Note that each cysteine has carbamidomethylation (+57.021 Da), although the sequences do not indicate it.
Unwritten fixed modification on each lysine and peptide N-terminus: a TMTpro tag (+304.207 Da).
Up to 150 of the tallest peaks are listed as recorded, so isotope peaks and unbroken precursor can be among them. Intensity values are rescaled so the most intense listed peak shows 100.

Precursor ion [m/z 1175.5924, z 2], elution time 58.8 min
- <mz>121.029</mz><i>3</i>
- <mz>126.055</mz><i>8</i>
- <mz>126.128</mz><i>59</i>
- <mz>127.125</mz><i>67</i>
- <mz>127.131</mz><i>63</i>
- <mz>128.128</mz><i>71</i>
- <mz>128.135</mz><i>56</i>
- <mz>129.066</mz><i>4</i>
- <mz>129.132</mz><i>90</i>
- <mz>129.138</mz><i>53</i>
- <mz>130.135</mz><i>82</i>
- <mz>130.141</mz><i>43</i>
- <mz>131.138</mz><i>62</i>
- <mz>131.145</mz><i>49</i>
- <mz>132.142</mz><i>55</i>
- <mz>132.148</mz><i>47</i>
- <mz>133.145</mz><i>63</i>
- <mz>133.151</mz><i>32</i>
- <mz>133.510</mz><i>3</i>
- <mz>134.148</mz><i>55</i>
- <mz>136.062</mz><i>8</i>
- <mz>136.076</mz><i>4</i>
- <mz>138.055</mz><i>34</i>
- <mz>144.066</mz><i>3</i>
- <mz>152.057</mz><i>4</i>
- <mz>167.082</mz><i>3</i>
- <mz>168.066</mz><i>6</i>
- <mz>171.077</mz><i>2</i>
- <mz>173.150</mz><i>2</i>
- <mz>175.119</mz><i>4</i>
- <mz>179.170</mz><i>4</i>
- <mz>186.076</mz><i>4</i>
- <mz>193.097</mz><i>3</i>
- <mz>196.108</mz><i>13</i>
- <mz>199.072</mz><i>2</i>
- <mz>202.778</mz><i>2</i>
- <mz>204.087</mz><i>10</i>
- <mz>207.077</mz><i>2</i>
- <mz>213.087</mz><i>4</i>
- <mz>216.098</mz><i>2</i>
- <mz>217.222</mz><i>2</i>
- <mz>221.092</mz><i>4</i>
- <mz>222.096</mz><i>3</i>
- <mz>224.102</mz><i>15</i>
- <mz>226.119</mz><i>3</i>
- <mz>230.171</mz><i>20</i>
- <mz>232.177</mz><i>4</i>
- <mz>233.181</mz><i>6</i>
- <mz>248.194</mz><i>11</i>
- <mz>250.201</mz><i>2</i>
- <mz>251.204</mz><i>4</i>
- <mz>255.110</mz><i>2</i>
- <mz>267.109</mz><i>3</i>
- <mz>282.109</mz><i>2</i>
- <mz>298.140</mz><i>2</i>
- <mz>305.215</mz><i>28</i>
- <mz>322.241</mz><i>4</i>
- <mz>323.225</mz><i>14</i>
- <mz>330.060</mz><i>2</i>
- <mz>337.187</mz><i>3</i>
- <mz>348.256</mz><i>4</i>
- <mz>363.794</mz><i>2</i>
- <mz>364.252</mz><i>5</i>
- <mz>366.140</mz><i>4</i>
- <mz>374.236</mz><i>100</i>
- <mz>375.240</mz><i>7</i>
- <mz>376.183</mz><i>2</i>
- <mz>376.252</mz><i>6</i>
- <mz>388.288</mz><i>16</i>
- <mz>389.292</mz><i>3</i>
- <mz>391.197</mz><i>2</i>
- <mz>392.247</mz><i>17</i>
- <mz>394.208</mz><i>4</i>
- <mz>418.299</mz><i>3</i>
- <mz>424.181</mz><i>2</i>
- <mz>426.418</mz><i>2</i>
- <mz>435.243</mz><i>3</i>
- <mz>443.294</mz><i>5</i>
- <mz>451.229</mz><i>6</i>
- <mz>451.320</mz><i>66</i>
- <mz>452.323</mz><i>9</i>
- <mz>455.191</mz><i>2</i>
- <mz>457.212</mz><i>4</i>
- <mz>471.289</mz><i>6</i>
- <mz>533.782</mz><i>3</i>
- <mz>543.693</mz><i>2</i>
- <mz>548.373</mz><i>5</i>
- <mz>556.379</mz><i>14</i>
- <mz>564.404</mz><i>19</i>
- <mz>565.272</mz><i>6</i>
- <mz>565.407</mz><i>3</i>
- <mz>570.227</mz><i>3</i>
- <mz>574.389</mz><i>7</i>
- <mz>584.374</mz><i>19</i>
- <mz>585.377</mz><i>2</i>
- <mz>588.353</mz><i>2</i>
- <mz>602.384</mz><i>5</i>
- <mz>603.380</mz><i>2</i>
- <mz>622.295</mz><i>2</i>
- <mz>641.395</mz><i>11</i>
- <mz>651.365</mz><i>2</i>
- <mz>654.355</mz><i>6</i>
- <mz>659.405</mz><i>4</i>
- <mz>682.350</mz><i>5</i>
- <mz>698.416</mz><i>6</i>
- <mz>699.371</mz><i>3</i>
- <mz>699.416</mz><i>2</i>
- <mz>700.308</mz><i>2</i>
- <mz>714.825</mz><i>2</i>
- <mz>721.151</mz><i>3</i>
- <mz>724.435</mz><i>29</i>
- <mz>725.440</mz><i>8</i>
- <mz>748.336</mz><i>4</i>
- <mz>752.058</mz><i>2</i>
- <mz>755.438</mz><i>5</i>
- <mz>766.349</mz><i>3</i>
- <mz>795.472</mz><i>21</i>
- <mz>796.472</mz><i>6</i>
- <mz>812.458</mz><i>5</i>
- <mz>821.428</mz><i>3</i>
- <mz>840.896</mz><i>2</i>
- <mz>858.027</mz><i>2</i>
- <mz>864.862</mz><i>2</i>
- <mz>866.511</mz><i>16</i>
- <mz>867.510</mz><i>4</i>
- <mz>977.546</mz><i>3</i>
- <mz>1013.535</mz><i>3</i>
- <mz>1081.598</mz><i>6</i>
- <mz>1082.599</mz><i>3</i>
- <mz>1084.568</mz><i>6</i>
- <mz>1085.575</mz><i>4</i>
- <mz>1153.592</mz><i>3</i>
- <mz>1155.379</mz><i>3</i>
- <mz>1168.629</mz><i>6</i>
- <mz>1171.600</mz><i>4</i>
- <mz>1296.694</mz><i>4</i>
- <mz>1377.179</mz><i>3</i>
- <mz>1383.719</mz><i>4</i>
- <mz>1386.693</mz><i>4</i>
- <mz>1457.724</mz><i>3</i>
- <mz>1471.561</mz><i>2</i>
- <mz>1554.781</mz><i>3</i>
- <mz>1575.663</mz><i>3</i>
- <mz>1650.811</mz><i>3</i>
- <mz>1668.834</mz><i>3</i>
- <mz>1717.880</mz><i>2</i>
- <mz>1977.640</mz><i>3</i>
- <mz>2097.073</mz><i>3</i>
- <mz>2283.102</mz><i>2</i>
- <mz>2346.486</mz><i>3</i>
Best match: S(+79.97)PLGGGGGSGASSQAACLK
Confidence: 0.99
PTMs: phosphorylation on S1; Formula: C82[13C]14H163N24[15N]4O35PS; Error: +2.4 ppm; Intensity explained: 70%; Protein match: Male-specific lethal 1 homolog (Msl1, Q6PDM1); Order not fixed by the main ion series: S1-L3, G10-A11, S13-Q14
What each peak is: y1 = 451.320 | y2 = 564.404 | y3 = 724.435 | y4 = 795.472 | y5 = 866.511 | y7 = 1081.598 | y8 = 1168.629 | y10 = 1296.694 | y11 = 1383.719 | y14 = 1554.781 | y16 = 1668.834 | b3 = 682.350 | y6-NH3 = 977.546 | y16-H2O = 1650.811 | b2-H3PO4 = 471.289 | b3-H3PO4 = 584.374 | b4-H3PO4 = 641.395 | b5-H3PO4 = 698.416 | b6-H3PO4 = 755.438 | b7-H3PO4 = 812.458 | b10-H3PO4 = 1013.535 | b11-H3PO4 = 1084.568 | b12-H3PO4 = 1171.600 | b14-H3PO4 = 1386.693 | b15-H3PO4 = 1457.724 | a3 = 654.355 | internal SGA = 216.098 | cleaved tag = 305.215 | reporter = 126.128 | reporter = 127.125 | reporter = 127.131 | reporter = 128.128 | reporter = 128.135 | reporter = 129.132 | reporter = 129.138 | reporter = 130.135 | reporter = 130.141 | reporter = 131.138 | reporter = 131.145 | reporter = 132.142 | reporter = 132.148 | reporter = 133.145 | reporter = 133.151 | reporter = 134.148 | y1 iso1 = 452.323 | y2 iso1 = 565.407 | b3-H3PO4 iso1 = 585.377 | b5-H3PO4 iso1 = 699.416 | y3 iso1 = 725.440 | y4 iso1 = 796.472 | y5 iso1 = 867.510 | y7 iso1 = 1082.599 | b11-H3PO4 iso1 = 1085.575

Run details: Source organism: Mus musculus. The study looks for mechanisms of therapeutic escape in CRLF2-rearranged Ph-like acute lymphoblastic leukemia patient-derived xenografts treated in vivo with the JAK inhibitor ruxolitinib. Leukemia cells harvested at five treatment timepoints from two xenograft models were combined in one TMT16 phosphoproteomics pool. The pool was fractionated, and each run is one fraction. Experimental condition: run type: fraction series; material: leukemia cells from xenograft; health: CRLF2-rearranged Ph-like B-cell acute lymphoblastic leukemia; treatment: ruxolitinib in vivo; extract: TiO2 phosphopeptide enrichment; mixed channels: ruxolitinib 0, 3, 7, 28, 56 days in two xenograft models; fraction: 13. Digestion: trypsin. The spectra come from Q Exactive HF, and fragmentation was by HCD.